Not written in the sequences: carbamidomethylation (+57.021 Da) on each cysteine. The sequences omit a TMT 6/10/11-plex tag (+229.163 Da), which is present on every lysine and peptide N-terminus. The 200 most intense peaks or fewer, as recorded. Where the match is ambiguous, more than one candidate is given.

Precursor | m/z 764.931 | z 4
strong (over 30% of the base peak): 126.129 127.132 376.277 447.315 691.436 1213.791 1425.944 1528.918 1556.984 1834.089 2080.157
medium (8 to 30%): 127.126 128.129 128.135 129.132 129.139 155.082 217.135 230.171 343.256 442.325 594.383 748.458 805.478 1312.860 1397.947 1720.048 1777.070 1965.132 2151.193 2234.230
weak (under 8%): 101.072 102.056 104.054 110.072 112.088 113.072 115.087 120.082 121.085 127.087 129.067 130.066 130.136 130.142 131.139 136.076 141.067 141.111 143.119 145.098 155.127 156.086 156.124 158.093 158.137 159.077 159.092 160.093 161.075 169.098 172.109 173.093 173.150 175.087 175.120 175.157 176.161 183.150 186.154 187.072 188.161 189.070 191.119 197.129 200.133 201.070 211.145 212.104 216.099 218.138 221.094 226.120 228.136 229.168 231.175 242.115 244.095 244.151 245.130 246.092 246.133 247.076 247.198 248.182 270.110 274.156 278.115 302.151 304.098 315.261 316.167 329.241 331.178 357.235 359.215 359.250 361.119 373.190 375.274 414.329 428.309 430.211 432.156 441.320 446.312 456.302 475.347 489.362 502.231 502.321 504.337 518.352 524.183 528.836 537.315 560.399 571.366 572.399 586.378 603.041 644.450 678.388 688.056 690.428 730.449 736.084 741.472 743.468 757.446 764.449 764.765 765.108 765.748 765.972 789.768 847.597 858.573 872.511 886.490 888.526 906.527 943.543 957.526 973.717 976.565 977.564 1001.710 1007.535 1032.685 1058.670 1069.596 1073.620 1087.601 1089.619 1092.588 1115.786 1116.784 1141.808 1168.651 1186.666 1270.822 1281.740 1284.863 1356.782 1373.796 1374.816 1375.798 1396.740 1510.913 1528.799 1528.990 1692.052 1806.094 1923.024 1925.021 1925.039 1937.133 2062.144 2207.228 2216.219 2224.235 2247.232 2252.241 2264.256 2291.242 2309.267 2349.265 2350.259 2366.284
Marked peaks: 104.054 Imm-M, 120.082 Imm-F, 121.085 Imm-F isotope, 126.129 reporter, 127.087 GP-CO internal, 127.126 reporter, 127.132 reporter, 128.129 reporter, 128.135 reporter, 129.132 reporter, 129.139 reporter, 130.136 reporter, 130.142 reporter, 131.139 reporter, 136.076 Imm-Y, 141.067 TG-H2O internal, 145.098 AT-CO internal, 155.082 GP internal, 156.086 GP internal isotope, 159.077 TG internal, 161.075 GM-CO internal, 173.093 AT internal, 187.072 DA internal, 189.070 GM internal, 212.104 GGP internal, 216.099 TGG internal, 217.135 PF-CO internal, 218.138 PF-CO internal isotope, 221.094 YG internal, 230.171 whole tag, 231.175 whole tag isotope, 245.130 PF internal, 246.092 GGM internal, 246.133 PF internal isotope, 247.076 MD internal, 278.115 YGG internal, 302.151 GPF internal, 304.098 GMD internal, 316.167 PFA internal, 359.250 y1-NH3, 361.119 GGMD internal, 373.190 GPFA internal, 376.277 y1, 447.315 y2, 594.383 y3, 644.450 b2, 691.436 y4, 748.458 y5, 805.478 y6, 906.527 y7, 973.717 a3, 977.564 y8, 1001.710 b3, 1092.588 y9, 1213.791 b5, 1284.863 a6, 1312.860 b6, 1397.947 a7, 1425.944 b7, 1528.990 a8, 1556.984 b8, 1692.052 a9, 1720.048 b9, 1777.070 b10, 1806.094 a11, 1834.089 b11, 1937.133 a12, 1965.132 b12, 2062.144 b13-H2O, 2080.157 b13, 2151.193 b14, 2234.230 b15-H2O, 2252.241 b15, 2291.242 b16-H2O, 2309.267 b16, 2349.265 b17-NH3, 2350.259 b17-NH3 isotope, 2366.284 b17
First choice: GKKPDVIMYGGMDATGGPFAK
Conf.: almost certain, 99%
PTMs: only the fixed ones
Calculated mass: 3055.7010 Da
Protein's organism: Cupriavidus necator
Order taken from the database: G1-K2, P4-D5

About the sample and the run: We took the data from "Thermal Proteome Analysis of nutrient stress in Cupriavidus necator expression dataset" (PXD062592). Sample: Cupriavidus necator H16. Cells lysed in urea or heated over a 30–100 °C gradient then lysed; tryptic digestion, TMT-10plex labelling for thermal profiling; nano-LC C18, 300 min gradient; Q Exactive positive mode, top-12 DDA HCD; MaxQuant search. Recorded for this sample: strain: H16; material: cells. Cleaved with trypsin. MS instrument: Q Exactive. Where isotope peaks gave a fragment's charge, it was converted to its singly charged m/z.